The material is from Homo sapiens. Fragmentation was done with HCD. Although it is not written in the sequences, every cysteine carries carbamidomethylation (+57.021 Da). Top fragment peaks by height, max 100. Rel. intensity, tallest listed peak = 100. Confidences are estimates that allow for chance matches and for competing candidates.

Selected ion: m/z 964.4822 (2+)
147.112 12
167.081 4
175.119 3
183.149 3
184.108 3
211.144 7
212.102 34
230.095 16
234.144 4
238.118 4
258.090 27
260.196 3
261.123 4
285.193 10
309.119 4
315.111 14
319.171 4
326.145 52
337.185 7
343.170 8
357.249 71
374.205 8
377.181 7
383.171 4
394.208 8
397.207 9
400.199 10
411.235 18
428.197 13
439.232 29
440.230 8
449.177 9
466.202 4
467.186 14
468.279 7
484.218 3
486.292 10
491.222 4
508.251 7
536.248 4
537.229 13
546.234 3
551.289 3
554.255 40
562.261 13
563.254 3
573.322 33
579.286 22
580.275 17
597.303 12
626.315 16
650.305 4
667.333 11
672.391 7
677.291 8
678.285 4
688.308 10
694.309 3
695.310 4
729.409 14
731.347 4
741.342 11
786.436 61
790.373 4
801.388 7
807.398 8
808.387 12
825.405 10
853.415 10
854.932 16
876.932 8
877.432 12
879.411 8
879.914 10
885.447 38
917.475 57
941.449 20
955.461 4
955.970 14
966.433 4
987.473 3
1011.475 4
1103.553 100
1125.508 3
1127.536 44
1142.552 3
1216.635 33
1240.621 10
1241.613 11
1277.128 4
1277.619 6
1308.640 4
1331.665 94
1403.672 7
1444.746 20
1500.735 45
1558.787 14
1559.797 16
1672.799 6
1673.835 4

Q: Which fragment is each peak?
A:
| m/z | ion |
|---|---|
| 147.112 | y1 +K |
| 260.196 | y2 +L |
| 357.249 | y3 +P |
| 486.292 | y4 +E |
| 573.322 | y5 +S |
| 672.391 | y6 +V |
| 729.409 | y7 +G |
| 786.436 | y8 +G |
| 917.475 | y9 +M |
| 1103.553 | y10 +W |
| 1216.635 | y11 +I |
| 1331.665 | y12 +D |
| 1444.746 | y13 +I |
| 1558.787 | y14 +N |
| 885.447 | y16^2+ +PN |
| 484.218 | b5 |
| 597.303 | b6 +I |
| 825.405 | b8 +DI |
| 468.279 | y4-18 |
| 876.932 | y16-17^2+ |
| 238.118 | b3-18 |
| 466.202 | b5-18 |
| 467.186 | b5-17 |
| 579.286 | b6-18 |
| 580.275 | b6-17 |
| 694.309 | b7-18 |
| 807.398 | b8-18 |
| 808.387 | b8-17 |
| 1125.508 | b10-17 |
| 955.970 | parent-17^2+ |
| 183.149 | int. PL-28 |
| 184.108 | int. PN-28 |
| 211.144 | int. PL |
| 212.102 | int. PN |
| 326.145 | int. PNN |
| 439.232 | int. PNNI |
| 546.234 | int. DIWM |
| 554.255 | int. PNNID |
| 877.432 | y16-17^2+ isotope |
| 1559.797 | y14 isotope |

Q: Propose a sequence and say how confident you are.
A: GTPNNIDIWMGGVSEPLK, firm, 99%